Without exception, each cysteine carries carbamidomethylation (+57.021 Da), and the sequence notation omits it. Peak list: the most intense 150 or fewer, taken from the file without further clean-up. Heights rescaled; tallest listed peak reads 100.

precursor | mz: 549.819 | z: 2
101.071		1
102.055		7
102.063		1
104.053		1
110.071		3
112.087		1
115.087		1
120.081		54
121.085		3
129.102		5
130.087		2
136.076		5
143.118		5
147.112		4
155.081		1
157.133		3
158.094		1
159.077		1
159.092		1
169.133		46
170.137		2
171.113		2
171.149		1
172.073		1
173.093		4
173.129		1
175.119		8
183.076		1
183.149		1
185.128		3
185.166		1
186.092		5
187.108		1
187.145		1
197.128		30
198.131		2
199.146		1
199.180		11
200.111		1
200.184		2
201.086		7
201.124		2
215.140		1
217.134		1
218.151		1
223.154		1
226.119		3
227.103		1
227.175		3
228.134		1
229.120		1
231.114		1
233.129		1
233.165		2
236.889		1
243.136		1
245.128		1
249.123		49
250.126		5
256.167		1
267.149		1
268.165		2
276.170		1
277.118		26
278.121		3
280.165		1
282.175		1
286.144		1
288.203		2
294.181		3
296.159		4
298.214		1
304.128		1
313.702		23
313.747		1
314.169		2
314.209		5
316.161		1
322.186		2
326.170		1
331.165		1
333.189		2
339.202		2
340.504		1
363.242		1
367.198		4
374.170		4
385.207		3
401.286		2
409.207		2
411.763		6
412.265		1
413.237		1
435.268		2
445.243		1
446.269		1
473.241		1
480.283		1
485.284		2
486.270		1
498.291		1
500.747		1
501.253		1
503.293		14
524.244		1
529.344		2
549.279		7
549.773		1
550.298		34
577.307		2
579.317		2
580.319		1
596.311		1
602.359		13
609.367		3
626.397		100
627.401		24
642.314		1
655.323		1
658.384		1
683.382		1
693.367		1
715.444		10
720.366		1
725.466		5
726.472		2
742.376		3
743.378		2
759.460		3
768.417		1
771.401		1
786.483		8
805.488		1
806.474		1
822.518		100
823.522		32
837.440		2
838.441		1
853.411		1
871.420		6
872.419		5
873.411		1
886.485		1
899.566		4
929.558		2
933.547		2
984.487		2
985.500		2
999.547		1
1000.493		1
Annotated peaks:
ion	m/z
Imm-Q	101.071
Imm-E	102.055
Imm-R-NH3	112.087
Imm-F	120.081
Imm-F iso1	121.085
y1-NH3	158.094
int(PV-CO)	169.133
int(PV-CO) iso1	170.137
y1	175.119
int(PV)	197.128
int(PV) iso1	198.131
int(LL-CO)	199.180
int(LL-CO) iso1	200.184
int(PQ)	226.119
int(EP)	227.103
int(LL)	227.175
a2	249.123
a2 iso1	250.126
b2	277.118
b2 iso1	278.121
y2	288.203
int(PVP)	294.181
y5++	313.702
int(EPV)	326.170
int(PQL)	339.202
b3	374.170
y3	401.286
y7++	411.763
y7++ iso1	412.265
a4	445.243
b4	473.241
y4	529.344
y5-NH3	609.367
y5	626.397
y5 iso1	627.401
y6	725.466
y6 iso1	726.472
y7-NH3	805.488
y7	822.518
y7 iso1	823.522
y8-H2O	933.547
Possible identities:
* FEPVPQLLR (prob. 0.99)
Modifications: none; Intensity explained: 68%; Backbone bonds with an ion: 7 of 8; Order not fixed by the main ion series: F1-E2

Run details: Protease for the digest: trypsin. Peptides were fragmented with HCD and the spectra were recorded on Orbitrap Exploris 480.